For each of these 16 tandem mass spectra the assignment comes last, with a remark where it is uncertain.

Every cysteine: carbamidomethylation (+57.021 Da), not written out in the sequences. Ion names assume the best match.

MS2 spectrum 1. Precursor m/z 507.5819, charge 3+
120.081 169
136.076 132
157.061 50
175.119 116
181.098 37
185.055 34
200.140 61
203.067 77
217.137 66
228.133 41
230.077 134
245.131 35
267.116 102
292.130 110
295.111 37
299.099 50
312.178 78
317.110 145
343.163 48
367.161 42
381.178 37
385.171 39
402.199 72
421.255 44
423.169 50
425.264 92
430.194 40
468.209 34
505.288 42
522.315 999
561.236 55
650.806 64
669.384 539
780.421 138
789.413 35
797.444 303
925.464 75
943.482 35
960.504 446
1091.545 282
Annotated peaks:
175.119  y1
312.178  y2
425.264  y3
522.315  y4
669.384  y5
797.444  y6
960.504  y7
1091.545  y8
203.067  b2
317.110  b3
430.194  b4
561.236  b5
505.288  y4-NH3
780.421  y6-NH3
943.482  y7-NH3
185.055  b2-H2O
299.099  b3-H2O
402.199  a4
200.140  int NI-CO
217.137  int IM-CO
228.133  int NI
230.077  int N[Deamidated]N
245.131  int IM
267.116  int MY-CO
292.130  int YQ
295.111  int MY
343.163  int N[Deamidated]NI
423.169  int MYQ
120.081  imm(F)
136.076  imm(Y)
First choice: SN[Deamidated]NIMYQFPLHR
Est. probability: 0.95
Could also be: none
Matched intensity: 91%; Cleavages seen: 10 of 11; Measured neutral mass: 1519.724 Da

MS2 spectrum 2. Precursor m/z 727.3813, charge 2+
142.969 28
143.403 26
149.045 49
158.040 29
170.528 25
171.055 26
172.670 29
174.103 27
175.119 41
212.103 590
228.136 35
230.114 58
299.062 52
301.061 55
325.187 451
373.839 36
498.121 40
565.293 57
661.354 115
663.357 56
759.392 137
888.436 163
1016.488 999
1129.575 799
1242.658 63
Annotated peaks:
175.119  y1
759.392  y6
888.436  y7
1016.488  y9
1129.575  y10
565.293  y10 2+
1242.658  y11
212.103  b2
325.187  b3
228.136  int NI
First choice: PNIIGAEHYNVAR
Est. probability: 0.99
Could also be: none
Matched intensity: 84%; Cleavages seen: 6 of 12; Measured neutral mass: 1452.748 Da; Peptide ends: one end was not made by the enzyme

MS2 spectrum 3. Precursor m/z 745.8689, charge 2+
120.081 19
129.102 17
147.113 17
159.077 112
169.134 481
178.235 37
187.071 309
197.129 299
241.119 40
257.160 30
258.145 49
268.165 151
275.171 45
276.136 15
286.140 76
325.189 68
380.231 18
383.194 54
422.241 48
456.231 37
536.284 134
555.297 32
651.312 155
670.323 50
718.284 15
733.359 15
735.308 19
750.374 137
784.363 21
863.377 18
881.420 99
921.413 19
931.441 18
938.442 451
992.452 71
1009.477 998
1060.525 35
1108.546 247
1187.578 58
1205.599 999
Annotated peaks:
147.113  y1
275.171  y2
422.241  y3
536.284  y4
651.312  y5
750.374  y6
881.420  y7
938.442  y8
1009.477  y9
1108.546  y10
1205.599  y11
187.071  b2
286.140  b3
383.194  b4
129.102  y1-H2O
257.160  y2-H2O
733.359  y6-NH3
921.413  y8-NH3
992.452  y9-NH3
1187.578  y11-H2O
159.077  a2
258.145  a3
169.134  int VP-CO
197.129  int VP
268.165  int AVP
276.136  int FQ
325.189  int PVAG
456.231  int PVAGM
555.297  int PVAGMV
120.081  imm(F)
First choice: N[Deamidated]AVPVAGMVDNFQK
Est. probability: 0.98
Could also be: none
Matched intensity: 95%; Cleavages seen: 12 of 13; Measured neutral mass: 1489.723 Da

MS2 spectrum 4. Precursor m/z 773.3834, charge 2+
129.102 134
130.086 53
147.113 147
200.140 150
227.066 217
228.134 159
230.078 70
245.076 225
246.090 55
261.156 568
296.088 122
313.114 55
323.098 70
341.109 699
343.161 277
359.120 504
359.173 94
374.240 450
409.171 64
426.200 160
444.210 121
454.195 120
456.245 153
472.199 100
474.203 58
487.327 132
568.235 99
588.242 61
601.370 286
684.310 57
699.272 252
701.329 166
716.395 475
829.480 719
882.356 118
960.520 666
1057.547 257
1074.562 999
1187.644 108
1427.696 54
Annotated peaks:
147.113  y1
261.156  y2
374.240  y3
487.327  y4
601.370  y5
716.395  y6
829.480  y7
960.520  y8
1074.562  y9
1187.644  y10
245.076  b2
359.120  b3
472.199  b4
129.102  y1-H2O
130.086  y1-NH3
227.066  b2-H2O
341.109  b3-H2O
454.195  b4-H2O
568.235  b5-H2O
699.272  b6-H2O
444.210  a4
200.140  int NL-CO
228.134  int NL
230.078  int N[Deamidated]N
246.090  int NM
343.161  int N[Deamidated]NL
359.173  int LNM
456.245  int LDNI
474.203  int NMLD
First choice: EN[Deamidated]NLNMLDNILNK
Est. probability: 0.95
Could also be: none
Matched intensity: 87%; Cleavages seen: 11 of 12; Measured neutral mass: 1544.752 Da

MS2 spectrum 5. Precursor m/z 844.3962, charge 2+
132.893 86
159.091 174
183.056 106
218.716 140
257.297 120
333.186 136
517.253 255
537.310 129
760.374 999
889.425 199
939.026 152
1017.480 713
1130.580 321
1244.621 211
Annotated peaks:
333.186  y3
760.374  y6
889.425  y7
1017.480  y8
1130.580  y9
1244.621  y10
517.253  y4-H2O
159.091  imm(W)
First choice: AADWNLQEPQW[Oxidation]TGR
Est. probability: 0.35
Could also be: none
Measured neutral mass: 1686.778 Da

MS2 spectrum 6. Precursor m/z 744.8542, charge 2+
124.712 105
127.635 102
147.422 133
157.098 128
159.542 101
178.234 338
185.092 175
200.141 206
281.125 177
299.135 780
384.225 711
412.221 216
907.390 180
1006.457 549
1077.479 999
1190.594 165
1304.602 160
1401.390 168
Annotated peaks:
907.390  y7
1006.457  y8
1077.479  y9
1190.594  y10
1304.602  y11
185.092  b2
299.135  b3
412.221  b4
281.125  b3-H2O
157.098  a2
384.225  a4
First choice: PSNIAVNEDCELK
Est. probability: 0.90
Could also be: none
Matched intensity: 79%; Cleavages seen: 5 of 12; Measured neutral mass: 1487.694 Da

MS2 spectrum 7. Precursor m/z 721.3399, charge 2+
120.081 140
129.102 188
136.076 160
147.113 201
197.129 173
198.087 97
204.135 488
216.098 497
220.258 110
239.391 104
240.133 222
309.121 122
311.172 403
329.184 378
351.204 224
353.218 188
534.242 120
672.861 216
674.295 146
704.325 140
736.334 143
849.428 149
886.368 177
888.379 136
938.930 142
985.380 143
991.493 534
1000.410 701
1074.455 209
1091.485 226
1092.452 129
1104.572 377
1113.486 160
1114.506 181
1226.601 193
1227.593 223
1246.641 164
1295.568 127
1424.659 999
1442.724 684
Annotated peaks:
147.113  y1
204.135  y2
351.204  y3
674.295  y5
886.368  y7
1000.410  y8
1113.486  y9
1226.601  y10
216.098  b2
329.184  b3
1091.485  b9
1295.568  b11
129.102  y1-H2O
198.087  b2-H2O
311.172  b3-H2O
1074.455  b9-NH3
120.081  imm(F)
First choice: QSIINPDWDFGK + a sodium ion in place of a proton (+21.982 Da) (site open)
Est. probability: 0.90
Could also be: none
Measured neutral mass: 1440.665 Da

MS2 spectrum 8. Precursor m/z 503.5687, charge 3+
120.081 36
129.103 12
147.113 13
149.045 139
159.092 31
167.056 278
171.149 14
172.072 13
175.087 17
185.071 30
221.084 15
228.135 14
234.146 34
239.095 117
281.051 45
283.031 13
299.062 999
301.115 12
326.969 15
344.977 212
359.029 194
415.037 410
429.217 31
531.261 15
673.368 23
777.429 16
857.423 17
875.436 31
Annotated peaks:
147.113  y1
234.146  y2
175.087  y3 2+
673.368  y6
875.436  y7
531.261  y8 2+
172.072  b2
301.115  b3
129.103  y1-H2O
857.423  y7-H2O
429.217  y7-H2O 2+
120.081  imm(F)
159.092  imm(W)
First choice: NGEFWW[Oxidation]ARPDSK
Est. probability: 0.40
Could also be: none
Measured neutral mass: 1507.684 Da

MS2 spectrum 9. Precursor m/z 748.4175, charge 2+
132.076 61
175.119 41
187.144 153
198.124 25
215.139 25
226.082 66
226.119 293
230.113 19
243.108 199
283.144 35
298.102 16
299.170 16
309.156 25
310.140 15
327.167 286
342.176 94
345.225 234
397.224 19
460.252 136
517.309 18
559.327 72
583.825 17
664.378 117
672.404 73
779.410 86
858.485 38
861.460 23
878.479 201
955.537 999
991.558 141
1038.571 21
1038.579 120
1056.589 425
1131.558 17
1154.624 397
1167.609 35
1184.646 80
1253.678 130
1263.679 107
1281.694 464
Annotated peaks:
175.119  y1
345.225  y3
460.252  y4
559.327  y5
672.404  y6
858.485  y7
955.537  y8
1056.589  y9
1184.646  y10
1281.694  y11
215.139  b2
1038.571  y9-H2O
1167.609  y10-NH3
583.825  y10-H2O 2+
1263.679  y11-H2O
187.144  a2
198.124  int PQ-CO
226.119  int PQ
230.113  int QT
309.156  int PQT-H2O
327.167  int PQT
397.224  int PWL
First choice: TLPQTPWLVN[Deamidated]GLR
Est. probability: 0.99
Could also be: none
Matched intensity: 67%; Cleavages seen: 10 of 12; Measured neutral mass: 1494.820 Da

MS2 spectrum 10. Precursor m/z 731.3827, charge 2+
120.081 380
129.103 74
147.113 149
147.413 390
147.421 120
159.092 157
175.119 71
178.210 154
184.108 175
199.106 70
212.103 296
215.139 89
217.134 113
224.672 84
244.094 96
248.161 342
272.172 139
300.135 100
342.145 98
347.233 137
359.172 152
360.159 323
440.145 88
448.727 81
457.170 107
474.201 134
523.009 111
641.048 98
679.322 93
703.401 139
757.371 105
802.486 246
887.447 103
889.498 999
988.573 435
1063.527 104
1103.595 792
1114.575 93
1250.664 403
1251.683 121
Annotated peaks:
147.113  y1
248.161  y2
347.233  y3
703.401  y6
889.498  y8
988.573  y9
1103.595  y10
1250.664  y11
212.103  b2
359.172  b3
474.201  b4
129.103  y1-H2O
342.145  b3-NH3
457.170  b4-NH3
184.108  a2
244.094  int QN[Deamidated]
360.159  int PFD
120.081  imm(F)
First choice: NPFDVSVQN[Deamidated]LVTK
Est. probability: 0.75
Could also be: NPFDVSVQ[Deamidated]NLVTK 0.20
Measured neutral mass: 1460.751 Da

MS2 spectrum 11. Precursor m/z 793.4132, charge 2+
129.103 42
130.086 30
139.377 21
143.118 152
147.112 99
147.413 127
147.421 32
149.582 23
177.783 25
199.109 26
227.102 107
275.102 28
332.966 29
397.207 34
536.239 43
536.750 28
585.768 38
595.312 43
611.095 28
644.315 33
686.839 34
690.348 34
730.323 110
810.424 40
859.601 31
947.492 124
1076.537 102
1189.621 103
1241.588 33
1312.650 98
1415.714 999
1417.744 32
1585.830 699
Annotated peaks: nothing assigned
First choice: no confident match
Measured neutral mass: 1584.812 Da

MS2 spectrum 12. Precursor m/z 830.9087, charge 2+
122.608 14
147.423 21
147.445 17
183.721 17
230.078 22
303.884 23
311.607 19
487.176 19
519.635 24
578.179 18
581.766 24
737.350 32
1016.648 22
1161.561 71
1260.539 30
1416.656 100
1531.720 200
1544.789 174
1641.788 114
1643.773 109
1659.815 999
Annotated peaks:
1161.561  y10
1544.789  y13
230.078  b2
1260.539  b11
1416.656  b12
1659.815  p
First choice: DNLRPEGEFSDRPK as its M+1 isotope
Est. probability: 0.90
Could also be: none
Matched intensity: 68%; Cleavages seen: 5 of 13; Measured neutral mass: 1659.803 Da (M+1 peak)

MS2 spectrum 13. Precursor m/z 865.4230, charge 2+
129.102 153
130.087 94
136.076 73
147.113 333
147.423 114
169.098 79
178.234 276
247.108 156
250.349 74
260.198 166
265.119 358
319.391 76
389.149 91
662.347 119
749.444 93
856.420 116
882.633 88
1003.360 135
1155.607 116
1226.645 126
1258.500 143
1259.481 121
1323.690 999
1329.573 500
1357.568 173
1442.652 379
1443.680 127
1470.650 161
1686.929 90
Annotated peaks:
147.113  y1
260.198  y2
1155.607  y10
1226.645  y11
1323.690  y12
662.347  y12 2+
1258.500  b11
1357.568  b12
1470.650  b13
129.102  y1-H2O
130.087  y1-NH3
389.149  b3-H2O
265.119  a2
1329.573  a12
1442.652  a13
856.420  p-H2O 2+
169.098  int PA
136.076  imm(Y)
First choice: EYNPAYQDTPGVLLK with a sodium ion in place of a proton (+21.982 Da) (unlocalised)
Est. probability: 0.90
Could also be: none
Measured neutral mass: 1728.831 Da

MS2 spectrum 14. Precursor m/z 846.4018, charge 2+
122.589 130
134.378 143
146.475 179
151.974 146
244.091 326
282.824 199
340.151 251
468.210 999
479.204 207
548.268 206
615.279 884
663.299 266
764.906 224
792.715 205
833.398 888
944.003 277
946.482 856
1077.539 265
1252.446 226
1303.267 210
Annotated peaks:
548.268  y5
663.299  y6
833.398  y8
946.482  y9
1077.539  y10
340.151  b3
468.210  b4
615.279  b5
244.091  int DQ
First choice: [Glu->pyro-Glu]-EIDQFMLGLDGTENK
Est. probability: 0.75
Could also be: none
Measured neutral mass: 1690.789 Da

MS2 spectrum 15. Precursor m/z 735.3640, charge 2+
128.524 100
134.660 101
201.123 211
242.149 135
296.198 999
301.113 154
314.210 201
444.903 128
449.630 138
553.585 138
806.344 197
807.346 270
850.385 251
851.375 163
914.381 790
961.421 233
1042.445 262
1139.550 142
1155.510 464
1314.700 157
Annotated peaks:
914.381  y8
1042.445  y9
1155.510  y10
201.123  b2
314.210  b3
850.385  y8-CH4SO
296.198  b3-H2O
242.149  int LQ
First choice: LSLLQSM[Oxidation]SDETTK as its M+1 isotope
Est. probability: 0.85
Could also be: none
Matched intensity: 63%; Cleavages seen: 4 of 12; Measured neutral mass: 1468.713 Da (M+1 peak)

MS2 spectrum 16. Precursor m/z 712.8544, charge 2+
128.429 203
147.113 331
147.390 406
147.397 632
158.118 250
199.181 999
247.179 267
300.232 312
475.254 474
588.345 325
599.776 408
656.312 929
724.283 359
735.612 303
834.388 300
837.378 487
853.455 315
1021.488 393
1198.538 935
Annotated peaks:
147.113  y1
475.254  y4
588.345  y5
853.455  y7
1198.538  y10
599.776  y10 2+
656.312  y11 2+
837.378  b7
1021.488  b9
199.181  a2
First choice: LLDDN[Deamidated]HQLAQEK
Est. probability: 0.95
Could also be: none
Matched intensity: 65%; Cleavages seen: 7 of 11; Measured neutral mass: 1423.694 Da

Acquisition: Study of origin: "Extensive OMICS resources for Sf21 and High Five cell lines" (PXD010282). Species in the dataset: Spodoptera frugiperda and Trichoplusia ni. The protease here was trypsin. Fragment peaks have been charge-reduced to 1+ wherever their charge could be determined.